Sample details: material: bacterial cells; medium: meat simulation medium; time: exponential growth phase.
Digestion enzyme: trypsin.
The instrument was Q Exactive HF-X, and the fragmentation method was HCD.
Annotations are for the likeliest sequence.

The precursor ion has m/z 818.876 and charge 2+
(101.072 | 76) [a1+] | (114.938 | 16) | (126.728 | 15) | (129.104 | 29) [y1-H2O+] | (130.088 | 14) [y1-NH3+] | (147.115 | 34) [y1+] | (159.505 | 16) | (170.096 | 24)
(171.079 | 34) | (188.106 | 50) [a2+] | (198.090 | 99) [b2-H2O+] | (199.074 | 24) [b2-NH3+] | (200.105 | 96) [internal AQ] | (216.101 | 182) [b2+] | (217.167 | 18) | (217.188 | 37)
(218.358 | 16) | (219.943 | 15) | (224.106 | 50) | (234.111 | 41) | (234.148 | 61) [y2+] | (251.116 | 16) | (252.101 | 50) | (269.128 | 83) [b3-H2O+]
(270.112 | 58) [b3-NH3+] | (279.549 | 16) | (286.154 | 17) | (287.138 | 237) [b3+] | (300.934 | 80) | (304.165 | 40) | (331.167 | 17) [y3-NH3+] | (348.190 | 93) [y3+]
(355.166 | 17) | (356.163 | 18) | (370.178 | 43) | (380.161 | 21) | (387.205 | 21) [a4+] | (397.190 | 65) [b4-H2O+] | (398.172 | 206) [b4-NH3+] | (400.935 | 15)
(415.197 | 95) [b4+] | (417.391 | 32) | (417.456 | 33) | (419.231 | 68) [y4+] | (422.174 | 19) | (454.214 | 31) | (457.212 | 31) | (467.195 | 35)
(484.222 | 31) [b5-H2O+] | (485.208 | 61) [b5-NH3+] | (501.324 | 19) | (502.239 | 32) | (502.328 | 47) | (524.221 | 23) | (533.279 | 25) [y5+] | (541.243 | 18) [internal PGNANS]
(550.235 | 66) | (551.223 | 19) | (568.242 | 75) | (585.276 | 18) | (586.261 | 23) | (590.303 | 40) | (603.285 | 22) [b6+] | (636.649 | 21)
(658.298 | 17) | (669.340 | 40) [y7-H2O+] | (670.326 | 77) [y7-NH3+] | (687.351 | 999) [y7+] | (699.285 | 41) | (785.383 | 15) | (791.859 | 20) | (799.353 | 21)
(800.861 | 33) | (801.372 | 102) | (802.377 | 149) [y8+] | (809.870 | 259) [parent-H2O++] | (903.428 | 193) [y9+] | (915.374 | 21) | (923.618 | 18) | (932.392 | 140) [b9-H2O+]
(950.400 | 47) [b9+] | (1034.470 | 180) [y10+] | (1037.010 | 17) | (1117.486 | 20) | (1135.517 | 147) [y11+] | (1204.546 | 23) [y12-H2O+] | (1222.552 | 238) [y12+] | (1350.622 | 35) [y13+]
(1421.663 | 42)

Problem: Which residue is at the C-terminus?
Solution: K, that is, lysine.

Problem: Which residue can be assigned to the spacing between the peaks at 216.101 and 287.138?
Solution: The gap comes to 71.037. The residue that fits is alanine (A), residue mass 71.037.

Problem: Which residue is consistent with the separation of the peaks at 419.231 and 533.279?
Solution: The distance between the peaks is 114.048, which fits the residue mass of asparagine (N), 114.043.

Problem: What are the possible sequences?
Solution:
* QSAQSTMTDPGNANSK (0.99)

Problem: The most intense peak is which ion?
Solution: Ion: y7+. m/z: 687.351. Corresponds to the last 7 residues (PGNANSK), charge 1+.

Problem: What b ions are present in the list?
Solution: b2, b3, b4, b6 and b9.

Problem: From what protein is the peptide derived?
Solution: Cell division protein SepF (sepF, A0AB35FY85, Leuconostoc gelidum), residues 52 to 67; number of other genes with the same peptide: 1.

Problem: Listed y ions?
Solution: y1, y2, y3, y4, y5, y7, y8, y9, y10, y11, y12 and y13.